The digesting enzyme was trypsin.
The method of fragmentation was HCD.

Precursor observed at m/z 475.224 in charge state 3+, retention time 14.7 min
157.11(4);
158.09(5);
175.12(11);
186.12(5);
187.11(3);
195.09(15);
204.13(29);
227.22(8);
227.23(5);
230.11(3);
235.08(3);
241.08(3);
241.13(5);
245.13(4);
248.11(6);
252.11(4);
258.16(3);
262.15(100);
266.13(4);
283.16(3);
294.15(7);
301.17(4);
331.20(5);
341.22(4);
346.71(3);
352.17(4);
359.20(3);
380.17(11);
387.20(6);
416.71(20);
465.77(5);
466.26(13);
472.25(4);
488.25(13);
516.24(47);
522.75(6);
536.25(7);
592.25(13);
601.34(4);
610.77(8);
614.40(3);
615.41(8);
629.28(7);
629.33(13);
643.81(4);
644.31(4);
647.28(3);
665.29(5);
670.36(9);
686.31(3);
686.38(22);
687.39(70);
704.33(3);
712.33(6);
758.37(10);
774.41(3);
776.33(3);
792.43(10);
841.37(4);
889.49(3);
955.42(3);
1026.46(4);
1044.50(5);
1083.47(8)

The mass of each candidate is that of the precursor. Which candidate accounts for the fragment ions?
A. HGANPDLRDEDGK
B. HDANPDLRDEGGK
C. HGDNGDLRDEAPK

The peptide is HGANPDLRDEDGK (A). Matched fragment ions of the b and y series: 10 for A, 4 for B and 3 for C.

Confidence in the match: confident
Matched peaks: {"y2": 204.13, "y7(2+)": 416.71, "b2": 195.09, "b6": 592.25, "b4": 380.17, "b11(2+)": 610.77, "p(2+)": 712.33, "y9(2+)": 522.75, "b3-H2O": 248.11, "y2-H2O": 186.12, "y9": 1044.50, "b3": 266.13, "y12(2+) isotope": 644.31, "y12(2+)": 643.81, "a4": 352.17, "y2-NH3": 187.11}